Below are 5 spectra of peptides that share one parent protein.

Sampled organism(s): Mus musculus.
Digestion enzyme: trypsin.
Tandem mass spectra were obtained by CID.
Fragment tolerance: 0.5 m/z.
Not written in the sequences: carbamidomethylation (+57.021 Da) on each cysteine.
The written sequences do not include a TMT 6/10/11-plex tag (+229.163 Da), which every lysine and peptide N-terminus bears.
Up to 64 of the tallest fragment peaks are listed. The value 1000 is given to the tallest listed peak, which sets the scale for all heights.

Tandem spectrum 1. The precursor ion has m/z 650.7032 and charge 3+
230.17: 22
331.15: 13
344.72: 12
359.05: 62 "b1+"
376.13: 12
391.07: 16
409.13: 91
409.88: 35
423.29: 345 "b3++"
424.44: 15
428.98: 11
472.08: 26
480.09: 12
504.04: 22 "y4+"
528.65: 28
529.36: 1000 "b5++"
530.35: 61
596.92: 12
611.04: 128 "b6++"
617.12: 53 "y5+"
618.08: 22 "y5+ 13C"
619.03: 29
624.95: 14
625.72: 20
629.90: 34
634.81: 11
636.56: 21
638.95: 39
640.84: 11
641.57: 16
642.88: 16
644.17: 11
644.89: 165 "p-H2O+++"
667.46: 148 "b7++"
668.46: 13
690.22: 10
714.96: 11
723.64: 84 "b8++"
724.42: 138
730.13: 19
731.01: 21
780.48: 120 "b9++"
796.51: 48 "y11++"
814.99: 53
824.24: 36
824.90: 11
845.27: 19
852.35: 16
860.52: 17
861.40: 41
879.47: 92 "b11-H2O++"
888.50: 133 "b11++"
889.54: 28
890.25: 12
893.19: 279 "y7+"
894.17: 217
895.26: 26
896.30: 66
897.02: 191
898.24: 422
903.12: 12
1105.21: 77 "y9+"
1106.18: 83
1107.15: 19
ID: EKEPDYILLSER
Posterior probability: 0.99

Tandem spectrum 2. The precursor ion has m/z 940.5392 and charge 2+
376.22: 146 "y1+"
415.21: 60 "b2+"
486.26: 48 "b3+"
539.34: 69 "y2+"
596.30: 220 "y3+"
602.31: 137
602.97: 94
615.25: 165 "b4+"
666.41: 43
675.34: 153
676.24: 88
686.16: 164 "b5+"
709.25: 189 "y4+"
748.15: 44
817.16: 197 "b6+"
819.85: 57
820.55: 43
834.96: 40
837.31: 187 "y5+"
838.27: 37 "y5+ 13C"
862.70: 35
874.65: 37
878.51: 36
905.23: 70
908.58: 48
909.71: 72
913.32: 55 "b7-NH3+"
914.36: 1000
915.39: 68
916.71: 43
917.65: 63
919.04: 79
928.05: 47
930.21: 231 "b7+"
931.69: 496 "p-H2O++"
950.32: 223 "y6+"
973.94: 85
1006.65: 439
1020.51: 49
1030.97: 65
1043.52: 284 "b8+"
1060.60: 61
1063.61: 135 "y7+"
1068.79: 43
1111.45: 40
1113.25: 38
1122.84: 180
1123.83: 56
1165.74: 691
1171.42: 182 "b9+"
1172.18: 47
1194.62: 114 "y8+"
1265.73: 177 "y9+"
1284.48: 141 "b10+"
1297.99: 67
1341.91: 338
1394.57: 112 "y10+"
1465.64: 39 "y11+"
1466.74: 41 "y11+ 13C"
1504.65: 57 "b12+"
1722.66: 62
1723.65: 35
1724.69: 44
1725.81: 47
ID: NAAEAMLLQLGYK
Posterior probability: 0.99

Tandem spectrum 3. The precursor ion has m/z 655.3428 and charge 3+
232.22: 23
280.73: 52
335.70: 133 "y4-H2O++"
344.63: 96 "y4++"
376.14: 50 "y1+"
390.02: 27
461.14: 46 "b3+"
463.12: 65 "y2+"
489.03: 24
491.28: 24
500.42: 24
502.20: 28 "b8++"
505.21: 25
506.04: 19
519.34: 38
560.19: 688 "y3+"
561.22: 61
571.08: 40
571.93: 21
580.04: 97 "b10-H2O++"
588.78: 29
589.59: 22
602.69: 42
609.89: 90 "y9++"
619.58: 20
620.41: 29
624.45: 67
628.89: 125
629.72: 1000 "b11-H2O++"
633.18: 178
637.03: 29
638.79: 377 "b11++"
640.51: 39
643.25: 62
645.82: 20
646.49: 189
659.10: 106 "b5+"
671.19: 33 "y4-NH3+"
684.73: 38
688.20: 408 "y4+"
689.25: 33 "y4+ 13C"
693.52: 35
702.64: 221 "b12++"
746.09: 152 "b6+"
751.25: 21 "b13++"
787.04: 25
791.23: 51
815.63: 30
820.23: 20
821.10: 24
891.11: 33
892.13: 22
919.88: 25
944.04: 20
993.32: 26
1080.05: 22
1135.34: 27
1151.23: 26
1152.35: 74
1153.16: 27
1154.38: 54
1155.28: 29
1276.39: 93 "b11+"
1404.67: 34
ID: GSSPTSPCSSVQPSK
Posterior probability: 0.99

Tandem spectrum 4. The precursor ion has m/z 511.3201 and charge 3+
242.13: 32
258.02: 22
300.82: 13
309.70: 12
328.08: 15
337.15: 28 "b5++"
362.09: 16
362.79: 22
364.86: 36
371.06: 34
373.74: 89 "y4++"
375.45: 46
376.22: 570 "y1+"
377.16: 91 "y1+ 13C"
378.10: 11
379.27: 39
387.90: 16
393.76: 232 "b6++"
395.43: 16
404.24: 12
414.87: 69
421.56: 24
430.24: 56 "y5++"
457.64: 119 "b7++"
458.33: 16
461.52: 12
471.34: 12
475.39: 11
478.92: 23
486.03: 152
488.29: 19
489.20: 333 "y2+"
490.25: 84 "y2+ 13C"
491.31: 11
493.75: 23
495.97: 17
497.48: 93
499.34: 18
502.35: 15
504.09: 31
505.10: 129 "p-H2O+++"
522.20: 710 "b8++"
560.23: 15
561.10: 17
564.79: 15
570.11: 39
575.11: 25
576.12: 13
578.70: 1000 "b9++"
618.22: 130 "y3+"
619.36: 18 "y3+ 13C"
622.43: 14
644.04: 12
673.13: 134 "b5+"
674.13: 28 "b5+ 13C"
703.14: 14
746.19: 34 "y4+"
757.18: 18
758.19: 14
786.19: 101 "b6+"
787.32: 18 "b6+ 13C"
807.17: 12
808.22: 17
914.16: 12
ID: AATTVLQELK
Posterior probability: 0.99

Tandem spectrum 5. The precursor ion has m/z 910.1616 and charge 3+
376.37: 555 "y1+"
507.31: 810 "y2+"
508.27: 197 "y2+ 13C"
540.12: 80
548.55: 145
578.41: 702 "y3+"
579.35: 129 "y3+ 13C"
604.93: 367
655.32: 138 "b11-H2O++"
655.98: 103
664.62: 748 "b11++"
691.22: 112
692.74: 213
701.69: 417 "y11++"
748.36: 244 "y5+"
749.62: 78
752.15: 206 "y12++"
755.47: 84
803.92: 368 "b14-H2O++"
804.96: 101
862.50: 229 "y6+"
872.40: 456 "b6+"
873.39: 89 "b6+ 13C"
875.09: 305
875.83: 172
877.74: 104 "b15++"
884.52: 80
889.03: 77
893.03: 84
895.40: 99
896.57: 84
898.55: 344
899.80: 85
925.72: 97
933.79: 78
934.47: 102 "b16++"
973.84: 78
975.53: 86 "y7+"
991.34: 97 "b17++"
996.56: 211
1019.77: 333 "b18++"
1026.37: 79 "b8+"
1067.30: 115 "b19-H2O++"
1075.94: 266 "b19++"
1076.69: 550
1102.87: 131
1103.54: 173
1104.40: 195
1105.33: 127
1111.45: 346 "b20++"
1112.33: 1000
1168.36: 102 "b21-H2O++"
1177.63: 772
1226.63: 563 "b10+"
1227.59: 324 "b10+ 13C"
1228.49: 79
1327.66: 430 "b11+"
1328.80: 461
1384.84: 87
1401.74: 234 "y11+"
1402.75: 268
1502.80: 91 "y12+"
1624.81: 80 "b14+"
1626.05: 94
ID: SNVNNNPGSITPTVELNGLAMK
Posterior probability: 0.99

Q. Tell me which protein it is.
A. Double-stranded RNA-binding protein Staufen homolog 2 (Stau2, Q8CJ67).

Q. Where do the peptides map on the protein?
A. SNVNNNPGSITPTVELNGLAMK (85-106), AATTVLQELK (264-273), EKEPDYILLSER (321-332), NAAEAMLLQLGYK (364-376), GSSPTSPCSSVQPSK (484-498).

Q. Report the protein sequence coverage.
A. 13% of the sequence (72 out of 570 residues).